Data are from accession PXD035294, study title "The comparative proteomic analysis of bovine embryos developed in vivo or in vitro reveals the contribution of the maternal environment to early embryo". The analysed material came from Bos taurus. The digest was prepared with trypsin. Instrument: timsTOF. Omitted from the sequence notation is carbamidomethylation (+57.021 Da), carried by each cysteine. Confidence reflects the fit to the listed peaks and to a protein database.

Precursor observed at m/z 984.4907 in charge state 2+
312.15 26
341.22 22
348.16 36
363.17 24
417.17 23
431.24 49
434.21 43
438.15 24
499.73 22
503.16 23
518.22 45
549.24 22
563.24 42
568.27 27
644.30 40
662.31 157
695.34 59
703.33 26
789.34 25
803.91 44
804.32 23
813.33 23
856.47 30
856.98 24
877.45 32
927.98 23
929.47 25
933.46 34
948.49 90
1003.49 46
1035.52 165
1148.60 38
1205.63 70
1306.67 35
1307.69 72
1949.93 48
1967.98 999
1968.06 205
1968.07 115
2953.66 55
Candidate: NTFAEVTGLSPGVTYHFK
Certainty: high, 99%
Mods: none
Formula: C91H134N22O27
Monoisotopic mass: 1966.9789 Da
Share of listed intensity explained: 67%
Cleavages seen: 10 of 17
From protein: Fibronectin (FN1, P07589)
Protein positions: 960-977
Protein's organism: Bos taurus
Observed mass: 1966.967 Da
Fragment annotation:
348.16 int. FAE
363.17 b3
417.17 b4-NH3
431.24 y3
434.21 b4
563.24 b5
644.30 b6-H2O
662.31 b6
695.34 y5
933.46 b9
948.49 y8
1003.49 b10-NH3
1035.52 y9
1148.60 y10
1205.63 y11
1306.67 y12
1967.98 precursor